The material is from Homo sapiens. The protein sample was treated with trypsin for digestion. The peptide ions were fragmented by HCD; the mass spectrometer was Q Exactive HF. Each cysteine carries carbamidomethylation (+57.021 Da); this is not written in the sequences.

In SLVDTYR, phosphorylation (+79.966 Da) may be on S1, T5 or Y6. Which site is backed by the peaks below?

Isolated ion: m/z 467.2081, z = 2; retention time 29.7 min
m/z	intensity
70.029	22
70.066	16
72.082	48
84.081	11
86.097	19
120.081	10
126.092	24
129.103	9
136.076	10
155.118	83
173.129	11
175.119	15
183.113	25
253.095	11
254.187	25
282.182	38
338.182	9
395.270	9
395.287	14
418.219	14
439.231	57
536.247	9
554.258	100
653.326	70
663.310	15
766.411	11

Putting the modification on S1 matches y3 at 439.231, y4 at 554.258 and y5 at 653.326; putting it on T5 does not. The site that agrees with y3 at 439.231, y4 at 554.258 and y5 at 653.326 is S1 and not Y6. The residue carrying it is S1: S(+79.97)LVDTYR.

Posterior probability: 0.99
Marked peaks:
  175.119 y1
  338.182 y2
  439.231 y3
  554.258 y4
  653.326 y5
  766.411 y6
  536.247 y4-H2O
  183.113 b2-H3PO4
  282.182 b3-H3PO4
  253.095 a2
  418.219 parent-H3PO4++
  72.082 imm. V
  86.097 imm. L/I
  136.076 imm. Y